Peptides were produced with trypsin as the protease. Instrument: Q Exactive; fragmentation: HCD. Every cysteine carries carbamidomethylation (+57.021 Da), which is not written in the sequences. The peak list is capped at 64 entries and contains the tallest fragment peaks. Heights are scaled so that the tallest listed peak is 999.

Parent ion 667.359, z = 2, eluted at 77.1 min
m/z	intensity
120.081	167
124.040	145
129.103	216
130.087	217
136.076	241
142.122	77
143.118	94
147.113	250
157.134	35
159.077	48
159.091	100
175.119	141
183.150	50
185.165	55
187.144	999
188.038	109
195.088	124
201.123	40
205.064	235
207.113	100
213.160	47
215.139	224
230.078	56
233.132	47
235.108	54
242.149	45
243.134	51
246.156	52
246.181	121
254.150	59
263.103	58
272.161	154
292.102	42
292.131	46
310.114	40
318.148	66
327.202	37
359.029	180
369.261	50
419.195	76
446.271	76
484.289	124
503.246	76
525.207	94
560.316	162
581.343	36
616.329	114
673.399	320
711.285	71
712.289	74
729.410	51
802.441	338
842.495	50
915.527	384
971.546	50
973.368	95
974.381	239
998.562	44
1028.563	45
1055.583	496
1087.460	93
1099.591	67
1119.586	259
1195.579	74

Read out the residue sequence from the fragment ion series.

The precursor m/z of 667.359 at charge 2+ translates to a neutral mass of 1332.703 Da.

y series, reading in from the C-terminus, initial value water plus a proton (19.018):
y1 175.119: +156.101 = R
y2 246.156: +71.037 = A
y4 446.271: +200.115 = a gap consistent with L/I + S, or T + V
y5 560.316: +114.045 = N
y6 673.399: +113.083 = L/I
y7 802.441: +129.042 = E
y8 915.527: +113.086 = L/I
y10 1119.586: +204.059 = a gap consistent with G + M(+15.99)
Intact peptide (MH+) less the final y ion: 214.12 = a gap consistent with L/I + T

b series, read from the N-terminus, starting from a proton (1.007):
b2 215.139: +214.132 = a gap consistent with L/I + T
b3 272.161: +57.022 = G
b4 419.195: +147.034 = M(+15.99)

These singly charged ions give only part of the sequence: <214.132>GM(ox)LELN<200.115>AR. Read L as L or I.

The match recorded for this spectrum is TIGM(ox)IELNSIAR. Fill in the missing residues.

Gap 214.132 -> TI (214.132)
Gap 200.115 -> SI (200.116)
Total: 1332.707 Da calculated, 1332.703 Da from the precursor.

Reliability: 0.99
Peak assignments: a2 187.144; y10-CH4SO 1055.583; y8 915.527; y7 802.441; y6 673.399; y10 1119.586; b2 215.139; y5 560.316; b3 272.161; y1 175.119; b4 419.195; y4 446.271; int(IGM(ox)) 318.148; b3-H2O 254.150; y2 246.156; y9-CH4SO 998.562